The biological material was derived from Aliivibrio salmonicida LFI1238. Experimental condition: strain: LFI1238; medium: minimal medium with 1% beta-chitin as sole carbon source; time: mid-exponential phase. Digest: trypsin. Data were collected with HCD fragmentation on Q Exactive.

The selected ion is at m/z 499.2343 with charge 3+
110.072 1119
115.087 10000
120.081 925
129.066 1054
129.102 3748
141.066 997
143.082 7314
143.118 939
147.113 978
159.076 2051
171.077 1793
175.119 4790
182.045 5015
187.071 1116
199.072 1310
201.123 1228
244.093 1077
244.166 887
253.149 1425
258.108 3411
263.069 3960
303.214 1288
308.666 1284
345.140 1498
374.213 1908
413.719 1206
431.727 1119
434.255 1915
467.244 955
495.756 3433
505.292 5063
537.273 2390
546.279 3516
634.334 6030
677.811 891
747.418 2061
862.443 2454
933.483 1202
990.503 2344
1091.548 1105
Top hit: AADM(ox)TGADIEAMKR (confidence 0.99)
Monoisotopic mass: 1494.6807 Da | Error: +0.3 ppm | Bonds covered: 12 of 13 | Taxon: Aliivibrio salmonicida | Neutral mass: 1494.681 Da | Order not fixed by the main ion series: none
Labelled peaks: 115.087 (a2), 129.066 (internal GA), 141.066 (internal TG-H2O), 143.082 (b2), 159.076 (internal TG), 175.119 (y1), 187.071 (internal AD), 244.093 (internal GAD), 253.149 (y4^2), 258.108 (b3), 263.069 (internal DM(ox)), 303.214 (y2), 308.666 (y5-H2O^2), 345.140 (internal TGAD), 374.213 (y6^2), 431.727 (y7^2), 434.255 (y3), 467.244 (y8^2), 495.756 (y9^2), 505.292 (y4), 537.273 (y10-H2O^2), 546.279 (y10^2), 634.334 (y5), 747.418 (y6), 862.443 (y7), 933.483 (y8), 990.503 (y9), 1091.548 (y10)